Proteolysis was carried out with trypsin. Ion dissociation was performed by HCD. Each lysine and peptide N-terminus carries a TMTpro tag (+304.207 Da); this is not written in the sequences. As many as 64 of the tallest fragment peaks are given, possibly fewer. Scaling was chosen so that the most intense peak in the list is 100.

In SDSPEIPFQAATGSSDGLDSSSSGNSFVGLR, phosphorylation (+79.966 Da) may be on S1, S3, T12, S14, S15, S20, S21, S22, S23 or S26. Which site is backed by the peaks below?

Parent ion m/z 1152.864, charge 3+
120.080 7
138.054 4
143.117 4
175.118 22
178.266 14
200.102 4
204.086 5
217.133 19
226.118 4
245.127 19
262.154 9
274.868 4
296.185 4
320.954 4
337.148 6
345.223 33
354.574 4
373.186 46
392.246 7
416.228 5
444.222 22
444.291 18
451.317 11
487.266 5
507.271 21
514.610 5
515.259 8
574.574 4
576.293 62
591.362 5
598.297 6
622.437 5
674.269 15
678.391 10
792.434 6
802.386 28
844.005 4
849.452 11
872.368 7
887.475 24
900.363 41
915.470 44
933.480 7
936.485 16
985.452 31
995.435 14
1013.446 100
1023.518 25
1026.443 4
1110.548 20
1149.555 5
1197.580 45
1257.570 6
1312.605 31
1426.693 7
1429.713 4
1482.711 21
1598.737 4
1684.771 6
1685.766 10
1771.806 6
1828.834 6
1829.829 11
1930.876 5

Checked against b1 at 392.246 and b2 at 507.271: S3 fits, no fit for S1. b3 at 674.269, b5 at 900.363 and b6 at 1013.446 can be explained by S3 but not by T12. Putting the modification on S3 matches b3 at 674.269, b5 at 900.363 and b6 at 1013.446; putting it on S14 does not. It is on S3, making the peptide SDS[+79.9663]PEIPFQAATGSSDGLDSSSSGNSFVGLR.

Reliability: secure
Fragment annotation: 120.080: imm(F); 175.118: y1; 200.102: internal QA; 217.133: internal PF-CO; 245.127: internal PF; 296.185: y5++; 345.223: y3; 373.186: internal PFQ; 392.246: b1; 416.228: y8-H2O++; 444.222: internal PFQA; 444.291: y4; 507.271: b2; 515.259: internal PFQAA; 576.293: b3-H3PO4; 591.362: y5; 674.269: b3; 678.391: y6; 792.434: y7; 802.386: b5-H3PO4; 849.452: y8; 872.368: a5; 900.363: b5; 915.470: b6-H3PO4; 936.485: y9; 985.452: a6; 995.435: b6-H2O; 1013.446: b6; 1023.518: y10; 1110.548: y11; 1197.580: y12; 1257.570: b8; 1312.605: y13; 1429.713: b11-H3PO4; 1482.711: y15; 1684.771: y17; 1685.766: b13; 1771.806: y18; 1828.834: y19; 1829.829: y19 isotope